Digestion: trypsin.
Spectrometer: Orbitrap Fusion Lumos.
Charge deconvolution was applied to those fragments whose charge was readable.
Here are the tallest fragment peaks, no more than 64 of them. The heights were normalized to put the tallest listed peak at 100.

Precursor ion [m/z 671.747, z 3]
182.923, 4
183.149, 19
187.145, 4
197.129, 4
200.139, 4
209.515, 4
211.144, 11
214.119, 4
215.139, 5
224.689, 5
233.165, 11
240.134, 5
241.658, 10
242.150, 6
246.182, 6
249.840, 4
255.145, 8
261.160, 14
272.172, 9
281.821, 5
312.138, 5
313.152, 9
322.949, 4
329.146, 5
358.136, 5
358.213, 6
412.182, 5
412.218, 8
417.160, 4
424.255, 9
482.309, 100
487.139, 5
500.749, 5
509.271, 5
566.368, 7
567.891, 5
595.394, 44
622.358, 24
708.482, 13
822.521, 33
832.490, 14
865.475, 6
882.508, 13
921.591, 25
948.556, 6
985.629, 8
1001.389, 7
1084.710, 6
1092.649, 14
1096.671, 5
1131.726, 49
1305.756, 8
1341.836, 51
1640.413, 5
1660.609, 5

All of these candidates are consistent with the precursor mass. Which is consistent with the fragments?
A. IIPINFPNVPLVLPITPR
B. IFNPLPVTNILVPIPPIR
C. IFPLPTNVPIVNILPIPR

Choice C, IFPLPTNVPIVNILPIPR. b and y ions matched in the spectrum: 1 for A, 7 for B and 14 for C.

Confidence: 0.99
Interpreted peaks: 183.149 -> int. PL-CO | 197.129 -> int. VP | 211.144 -> int. PL | 214.119 -> int. NV | 233.165 -> a2 | 241.658 -> y4++ | 255.145 -> y2-NH3 | 261.160 -> b2 | 272.172 -> y2 | 313.152 -> int. PTN | 358.213 -> b3 | 412.218 -> int. PTNV | 424.255 -> int. NVPI | 482.309 -> y4 | 509.271 -> int. PTNVP | 566.368 -> y10++ | 595.394 -> y5 | 622.358 -> int. PLPTNV | 708.482 -> y6 | 822.521 -> y7 | 882.508 -> b8 | 921.591 -> y8 | 1092.649 -> b10 | 1131.726 -> y10 | 1305.756 -> b12